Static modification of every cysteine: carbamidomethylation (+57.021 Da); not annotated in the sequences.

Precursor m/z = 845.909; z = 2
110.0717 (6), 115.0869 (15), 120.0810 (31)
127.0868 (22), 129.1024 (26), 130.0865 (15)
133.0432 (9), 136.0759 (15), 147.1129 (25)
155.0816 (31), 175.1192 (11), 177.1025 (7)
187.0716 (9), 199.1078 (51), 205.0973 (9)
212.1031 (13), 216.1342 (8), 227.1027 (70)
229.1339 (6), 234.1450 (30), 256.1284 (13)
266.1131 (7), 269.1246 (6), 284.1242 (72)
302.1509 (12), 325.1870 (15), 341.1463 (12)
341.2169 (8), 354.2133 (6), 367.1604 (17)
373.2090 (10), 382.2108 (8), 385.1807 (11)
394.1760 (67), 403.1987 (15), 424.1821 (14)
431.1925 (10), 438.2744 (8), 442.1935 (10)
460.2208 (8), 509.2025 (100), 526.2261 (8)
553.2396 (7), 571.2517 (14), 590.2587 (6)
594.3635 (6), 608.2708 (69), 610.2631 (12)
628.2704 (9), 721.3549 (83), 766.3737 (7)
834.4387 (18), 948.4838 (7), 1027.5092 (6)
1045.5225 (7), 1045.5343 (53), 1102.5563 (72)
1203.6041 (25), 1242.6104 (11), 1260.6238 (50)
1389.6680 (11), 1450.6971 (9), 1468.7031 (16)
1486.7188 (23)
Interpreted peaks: {"147.1129": "y1 +K", "234.1450": "y2 +S", "394.1760": "y3 +C", "509.2025": "y4 +D", "608.2708": "y5 +V", "721.3549": "y6 +L", "834.4387": "y7 +I", "948.4838": "y8 +N", "1045.5343": "y9 +P", "1102.5563": "y10 +G", "1203.6041": "y11 +T", "1260.6238": "y12 +G", "1389.6680": "y13 +E", "1486.7188": "y14 +P", "205.0973": "b2 +FG", "302.1509": "b3 +P", "431.1925": "b4 +E", "129.1024": "y1-18", "130.0865": "y1-17", "216.1342": "y2-18", "590.2587": "y5-18", "1242.6104": "y12-18", "1468.7031": "y14-18", "571.2517": "b6-18", "628.2704": "b7-18", "177.1025": "a2", "403.1987": "a4", "127.0868": "GP-28 internal", "155.0816": "GP internal", "187.0716": "EG internal", "199.1078": "PE-28 internal", "212.1031": "PN internal", "227.1027": "PE internal", "256.1284": "TGP internal", "266.1131": "GPE-18 internal", "269.1246": "GPN internal", "284.1242": "GPE internal", "325.1870": "PNI internal", "341.1463": "GPEG internal", "341.2169": "NIL internal", "382.2108": "GPNI internal", "438.2744": "PNIL internal", "442.1935": "PEGTG internal", "120.0810": "immonium F", "133.0432": "immonium C(cam)"}
Possible peptides: {"FGPEGTGPNILVDCSK": "99%"}
PTMs: only the fixed ones
Formula: C73H115N19O25S
Calculated mass: 1689.8032 Da
Matched intensity: 87%
Cleavages seen: 14 of 15
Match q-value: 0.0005

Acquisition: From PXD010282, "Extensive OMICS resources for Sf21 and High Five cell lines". Organisms in this study: Spodoptera frugiperda and Trichoplusia ni. The sample: strain: Sf21; material: cells; extract: tryptic peptides, high pH reversed-phase prefractionated; method: MaxQuant Andromeda peak list, HCD FTMS. The proteins underwent trypsin digestion. Note that fragments of known charge are reported as if singly charged.